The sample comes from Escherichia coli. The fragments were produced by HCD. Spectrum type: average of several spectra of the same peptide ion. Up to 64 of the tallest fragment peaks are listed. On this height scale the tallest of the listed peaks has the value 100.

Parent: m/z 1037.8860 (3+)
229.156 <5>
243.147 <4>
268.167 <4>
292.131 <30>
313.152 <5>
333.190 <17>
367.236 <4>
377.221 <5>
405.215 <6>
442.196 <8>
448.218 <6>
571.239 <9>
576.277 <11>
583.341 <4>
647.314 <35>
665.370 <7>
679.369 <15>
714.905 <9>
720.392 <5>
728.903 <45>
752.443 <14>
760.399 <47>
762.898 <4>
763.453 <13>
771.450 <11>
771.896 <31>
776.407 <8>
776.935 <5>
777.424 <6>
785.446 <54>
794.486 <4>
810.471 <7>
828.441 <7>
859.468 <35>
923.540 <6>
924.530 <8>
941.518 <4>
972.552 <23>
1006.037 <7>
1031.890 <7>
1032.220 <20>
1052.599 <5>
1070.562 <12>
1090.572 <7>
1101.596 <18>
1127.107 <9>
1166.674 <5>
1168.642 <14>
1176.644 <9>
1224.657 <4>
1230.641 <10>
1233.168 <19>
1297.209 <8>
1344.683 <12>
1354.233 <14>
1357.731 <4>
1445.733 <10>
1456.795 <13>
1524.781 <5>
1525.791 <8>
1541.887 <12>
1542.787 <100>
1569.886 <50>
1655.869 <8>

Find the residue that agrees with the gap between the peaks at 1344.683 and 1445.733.
The residue matching the gap of 101.050 is threonine (T), residue mass 101.048.

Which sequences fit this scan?
SGFINKEGTRPAVVIPTNEELVIAQDASR
Estimated probability: 99%

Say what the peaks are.
* 1542.787 = y(14)
* 785.446 = b(15)^2
* 1569.886 = b(15)
* 760.399 = y(7)
* 728.903 = b(14)^2
* 647.314 = y(6)
* 859.468 = y(8)
* 771.896 = y(14)^2
* 292.131 = b(3)
* 972.552 = y(9)
* 1032.220 = parent-17^3
* 1101.596 = y(10)
* 333.190 = y(3)
* 679.369 = b(13)^2
* 1354.233 = y(25)^2
* 1168.642 = y(22)^2
* 1456.795 = b(14)
* 1344.683 = y(12)
* 1541.887 = a(15)
* 1070.562 = b(20)^2
* 576.277 = y(5)
* 1230.641 = y(11)
* 1445.733 = y(13)
* 1176.644 = b(22)^2
* 571.239 = internal PTNEE
* 1127.107 = b(21)^2
* 1297.209 = y(24)^2
* 1655.869 = y(15)
* 1525.791 = y(14)-18 13C
* 442.196 = internal PTNE
* 828.441 = y(15)^2
* 1090.572 = b(10)
* 1031.890 = parent-18^3
* 1006.037 = b(19)^2
* 777.424 = b(15)-17^2 13C
* 405.215 = b(4)
* 448.218 = y(4)
* 776.935 = b(15)-17^2
* 1524.781 = y(14)-18
* 377.221 = a(4)
* 720.392 = b(14)-17^2
* 313.152 = internal PTN
* 1357.731 = b(13)
* 941.518 = b(18)^2
* 367.236 = internal PAVV
* 762.898 = y(14)-18^2
* 243.147 = internal NK
* 1224.657 = b(23)-17^2
* 268.167 = internal PAV

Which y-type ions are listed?
y3, y4, y5, y6, y7, y8, y9, y10, y11, y12, y13, y14, y15, y22, y24 and y25.

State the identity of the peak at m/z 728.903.
The peak at m/z 728.903 is assigned to b(14)^2, which represents the first 14 residues (SGFINKEGTRPAVV), charge 2+.

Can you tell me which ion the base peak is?
For m/z 1542.787, the assignment is y(14): the last 14 residues (PTNEELVIAQDASR), charge 1+.